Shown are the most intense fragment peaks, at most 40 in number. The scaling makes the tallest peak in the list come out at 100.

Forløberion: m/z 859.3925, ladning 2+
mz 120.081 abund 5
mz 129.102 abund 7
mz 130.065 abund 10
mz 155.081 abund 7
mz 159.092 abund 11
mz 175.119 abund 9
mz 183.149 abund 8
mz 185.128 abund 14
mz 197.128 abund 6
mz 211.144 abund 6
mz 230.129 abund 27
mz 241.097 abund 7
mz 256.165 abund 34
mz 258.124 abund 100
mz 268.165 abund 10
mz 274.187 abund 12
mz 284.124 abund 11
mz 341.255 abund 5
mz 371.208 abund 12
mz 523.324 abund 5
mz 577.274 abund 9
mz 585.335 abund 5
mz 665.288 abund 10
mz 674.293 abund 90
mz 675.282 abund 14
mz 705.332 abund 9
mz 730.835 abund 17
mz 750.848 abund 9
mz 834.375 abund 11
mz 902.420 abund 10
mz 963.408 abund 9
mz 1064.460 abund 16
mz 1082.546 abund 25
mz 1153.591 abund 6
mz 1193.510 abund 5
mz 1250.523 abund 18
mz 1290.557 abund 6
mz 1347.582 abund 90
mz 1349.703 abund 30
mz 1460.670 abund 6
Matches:
  WALPGETEEQSWER, 0.99
Modified residues: none; Elemental formula: C76H108N20O26; Calculated monoisotopic mass: 1716.7744 Da; Cleavages seen: 10 of 13; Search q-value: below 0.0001; Species: Paracoccus denitrificans; Order taken from the database: W1-A2, S11-E13
Matched peaks: 155.081: PG internal, 159.092: W immonium, 175.119: y1, 183.149: LP-28 internal, 185.128: AL internal, 211.144: LP internal, 230.129: a2, 258.124: b2, 268.165: LPG internal, 284.124: PGE internal, 371.208: b3, 577.274: y4, 665.288: y11-18(2+), 674.293: y11(2+), 705.332: y5, 730.835: y12(2+), 834.375: y6, 963.408: y7, 1064.460: y8, 1193.510: y9, 1250.523: y10, 1347.582: y11, 1460.670: y12

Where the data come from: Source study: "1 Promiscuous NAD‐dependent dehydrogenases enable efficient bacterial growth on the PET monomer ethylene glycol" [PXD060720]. Origin (species): Paracoccus denitrificans SD1. Experimental condition: material: cells. Digestion was done with trypsin. Spectra were recorded on Orbitrap Exploris 480 using HCD fragmentation.